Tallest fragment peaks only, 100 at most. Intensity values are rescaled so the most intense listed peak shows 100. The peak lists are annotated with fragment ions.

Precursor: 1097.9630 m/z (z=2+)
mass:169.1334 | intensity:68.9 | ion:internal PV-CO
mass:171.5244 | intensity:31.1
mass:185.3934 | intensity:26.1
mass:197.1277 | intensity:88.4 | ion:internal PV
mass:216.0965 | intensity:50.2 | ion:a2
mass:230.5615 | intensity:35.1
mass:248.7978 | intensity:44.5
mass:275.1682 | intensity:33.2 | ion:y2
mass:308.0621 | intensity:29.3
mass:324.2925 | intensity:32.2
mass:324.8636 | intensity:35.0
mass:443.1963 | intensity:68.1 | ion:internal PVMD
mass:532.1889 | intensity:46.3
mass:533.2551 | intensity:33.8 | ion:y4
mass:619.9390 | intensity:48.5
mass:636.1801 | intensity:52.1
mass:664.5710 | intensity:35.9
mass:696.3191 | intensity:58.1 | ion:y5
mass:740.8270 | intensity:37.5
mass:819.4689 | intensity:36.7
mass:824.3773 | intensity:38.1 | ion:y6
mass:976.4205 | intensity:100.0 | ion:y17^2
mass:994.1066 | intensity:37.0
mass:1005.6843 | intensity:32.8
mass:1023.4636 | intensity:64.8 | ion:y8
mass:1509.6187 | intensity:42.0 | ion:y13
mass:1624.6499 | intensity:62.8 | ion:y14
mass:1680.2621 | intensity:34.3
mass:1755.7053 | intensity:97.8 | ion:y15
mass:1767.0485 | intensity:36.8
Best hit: NEPVMDDDANAAQQYEEQK - confident, 99%
Mods: none
Calculated monoisotopic mass: 2193.9121 Da
Explained intensity: 56%
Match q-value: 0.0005
Organism: Caenorhabditis elegans
Precursor neutral mass: 2193.911 Da

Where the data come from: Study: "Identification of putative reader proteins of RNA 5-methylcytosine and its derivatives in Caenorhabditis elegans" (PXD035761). Sampled organism(s): Caenorhabditis elegans. The sample: material: whole worm lysate, RNA bait pulldown; time: gravid adult; medium: NGM plates with E. coli HB101. The proteins underwent trypsin digestion. The instrument used was Q Exactive. Fragment peaks have been charge-reduced to 1+ wherever their charge could be determined.